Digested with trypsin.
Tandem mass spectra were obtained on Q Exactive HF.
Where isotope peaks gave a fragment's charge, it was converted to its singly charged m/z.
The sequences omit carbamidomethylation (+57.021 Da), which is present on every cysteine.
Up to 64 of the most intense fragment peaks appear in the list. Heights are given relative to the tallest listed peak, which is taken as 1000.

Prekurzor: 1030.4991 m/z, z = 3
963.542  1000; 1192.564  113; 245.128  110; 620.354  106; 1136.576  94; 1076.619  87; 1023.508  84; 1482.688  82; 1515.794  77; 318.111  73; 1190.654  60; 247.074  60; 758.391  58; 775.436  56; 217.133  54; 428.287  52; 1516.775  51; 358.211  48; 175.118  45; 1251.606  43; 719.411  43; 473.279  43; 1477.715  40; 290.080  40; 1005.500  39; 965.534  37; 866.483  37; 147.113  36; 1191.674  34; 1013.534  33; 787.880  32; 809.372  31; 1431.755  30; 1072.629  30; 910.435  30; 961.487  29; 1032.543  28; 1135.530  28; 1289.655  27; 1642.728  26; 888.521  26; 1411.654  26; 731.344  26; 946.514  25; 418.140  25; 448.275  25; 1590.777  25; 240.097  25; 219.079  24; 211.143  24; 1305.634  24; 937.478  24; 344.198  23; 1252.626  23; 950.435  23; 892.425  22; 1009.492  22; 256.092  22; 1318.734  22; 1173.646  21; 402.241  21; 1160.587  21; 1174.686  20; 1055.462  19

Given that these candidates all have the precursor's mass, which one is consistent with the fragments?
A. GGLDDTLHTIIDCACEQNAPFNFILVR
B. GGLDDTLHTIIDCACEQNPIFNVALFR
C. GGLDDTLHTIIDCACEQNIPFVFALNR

(C)
Per candidate, the matched b and y ions number 12 for A, 14 for B and 18 for C.

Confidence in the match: almost certain, 99%
Matched peaks: 175.118 y1; 211.143 int(IP); 217.133 int(PF-CO); 245.128 int(PF); 290.080 int(CE); 358.211 int(IPF); 402.241 y3; 418.140 int(CEQ); 473.279 y4; 620.354 y5; 719.411 y6; 809.372 b8; 866.483 y7; 892.425 b9-H2O; 910.435 b9; 946.514 y8-NH3; 963.542 y8; 1005.500 b10-H2O; 1023.508 b10; 1055.462 b19-NH3++; 1076.619 y9; 1136.576 b11; 1173.646 y10-NH3; 1190.654 y10; 1251.606 b12; 1318.734 y11; 1411.654 b13; 1482.688 b14; 1590.777 y13-NH3; 1642.728 b15